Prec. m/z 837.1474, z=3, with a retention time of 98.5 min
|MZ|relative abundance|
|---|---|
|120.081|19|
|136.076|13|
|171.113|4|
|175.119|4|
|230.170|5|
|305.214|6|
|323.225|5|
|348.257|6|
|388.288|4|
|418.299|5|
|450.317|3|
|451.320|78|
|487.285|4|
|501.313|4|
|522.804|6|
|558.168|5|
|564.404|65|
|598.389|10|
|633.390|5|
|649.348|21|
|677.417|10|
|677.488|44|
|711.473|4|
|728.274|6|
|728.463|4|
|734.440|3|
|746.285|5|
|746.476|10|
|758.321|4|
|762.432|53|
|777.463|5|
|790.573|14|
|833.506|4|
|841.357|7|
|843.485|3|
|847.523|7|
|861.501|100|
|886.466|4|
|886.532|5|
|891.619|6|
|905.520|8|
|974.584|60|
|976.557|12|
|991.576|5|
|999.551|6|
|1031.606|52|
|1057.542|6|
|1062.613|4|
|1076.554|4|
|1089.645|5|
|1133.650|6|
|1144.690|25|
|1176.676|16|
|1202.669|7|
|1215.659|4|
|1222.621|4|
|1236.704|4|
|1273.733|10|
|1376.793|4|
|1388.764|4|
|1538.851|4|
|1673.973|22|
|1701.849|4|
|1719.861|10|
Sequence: [TMTpro]-TNELVLGLEDDDTLLLK[TMTpro] (confidence 0.99)
Mods: a TMTpro tag on the N-terminus and a TMTpro tag on K17; Monoisotopic mass: 2508.4184 Da; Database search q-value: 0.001; Protein match: Similar to chromosome 2 open reading frame 76 (C13h2orf76, A0ABK0LPJ9); Neutral mass: 2508.420 Da
Fragment ions: 451.320 y1; 564.404 y2; 677.488 y3; 790.573 y4; 891.619 y5; 1236.704 y8; 649.348 b3; 762.432 b4; 861.501 b5; 974.584 b6; 1031.606 b7; 1144.690 b8; 1273.733 b9; 1388.764 b10; 1719.861 b13; 843.485 b5-H2O; 1701.849 b13-H2O; 734.440 a4; 833.506 a5; 171.113 internal LG; 305.214 whole tag
Another precursor seems to contribute: [TMTpro]-QVTITGSAASISLAQYLINVR/3 at m/z 837.15, with 175.119 y1; 501.313 y4; 633.390 b3; 746.476 b4; 777.463 y6; 847.523 b5; 905.520 y7; 976.557 y8; 991.576 b7; 1062.613 b8; 1089.645 y9; 1133.650 b9; 1176.676 y10; 1376.793 y12

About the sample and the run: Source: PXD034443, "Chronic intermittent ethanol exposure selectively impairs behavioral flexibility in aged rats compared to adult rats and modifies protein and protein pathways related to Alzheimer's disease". In terms of species, the sample is from Rattus norvegicus. Experimental condition: material: hippocampus; time: aged (70 weeks old at start); tmt mix: ethanol gavage and water gavage rats; fraction: 20. Protease used: trypsin. Which instrument? Q Exactive HF.